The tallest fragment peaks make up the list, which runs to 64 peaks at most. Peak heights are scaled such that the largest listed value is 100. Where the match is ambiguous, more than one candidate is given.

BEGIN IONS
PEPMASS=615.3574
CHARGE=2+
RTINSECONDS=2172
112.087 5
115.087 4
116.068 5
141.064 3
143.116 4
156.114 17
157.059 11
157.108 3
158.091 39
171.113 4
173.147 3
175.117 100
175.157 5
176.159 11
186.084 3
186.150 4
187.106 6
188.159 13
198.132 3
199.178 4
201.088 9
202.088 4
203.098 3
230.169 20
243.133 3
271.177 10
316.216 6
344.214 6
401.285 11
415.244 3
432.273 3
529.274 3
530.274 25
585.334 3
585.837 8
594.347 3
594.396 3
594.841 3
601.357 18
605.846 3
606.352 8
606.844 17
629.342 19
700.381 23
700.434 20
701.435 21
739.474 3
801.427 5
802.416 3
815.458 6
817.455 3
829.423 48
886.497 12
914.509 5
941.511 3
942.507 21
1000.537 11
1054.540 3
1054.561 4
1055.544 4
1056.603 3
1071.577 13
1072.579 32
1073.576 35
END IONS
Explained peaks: y(1) +R 175.117 | y(3) +IL 401.285 | y(6) +VAE 700.434 | y(7) +D 815.458 | y(8) +A 886.497 | b(1) +(tmt)-N 344.214 | b(2) +A 415.244 | b(3) +D 530.274 | b(4) +V 629.342 | b(5) +A 700.381 | b(6) +E 829.423 | b(7) +I 942.507 | y(1)-H2O 157.108 | y(1)-NH3 158.091 | y(2)-NH3 271.177 | a(1) 316.216 | a(6) 801.427 | a(7) 914.509 | prec-H2O++ 606.352 | prec-NH3++ 606.844 | VA-CO internal 143.116 | VA internal 171.113 | AE internal 201.088 | EI internal 243.133 | Imm-R-NH3 112.087 | whole tag 230.169
Ranked matches:
1) (tmt)-NADVAEILR: high, 99%
Mods: a TMT 6/10/11-plex tag on the N-terminus; Molecular formula: C50[13C]4H93N14[15N]O17; Monoisotopic mass: 1228.6978 Da; Precursor mass error: +2.0 ppm; Explained intensity: 60%; Bonds covered: 8 of 8; Measured neutral mass: 1228.700 Da; Stretches of unproven order: none

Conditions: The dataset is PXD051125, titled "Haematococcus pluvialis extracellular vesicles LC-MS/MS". The study profiles the proteins of extracellular vesicles isolated from the culture medium of the microalga Haematococcus pluvialis at three growth stages (green vegetative motile, green nonmotile, red nonmotile cyst), grown under high light and sodium acetate stress. Two biological replicates per stage were TMT-labelled, pooled, and fractionated by HPLC before LC-MS/MS. Experimental condition: organism: Haematococcus pluvialis; material: extracellular vesicles from culture medium; treatment: high light (350 µmol/m2/s) and sodium acetate (45 mM) stress; extract: exosome protein extraction kit, tryptic peptides; method: TMT labelling, HPLC fractionation, LC-MS/MS. For digestion, trypsin was used.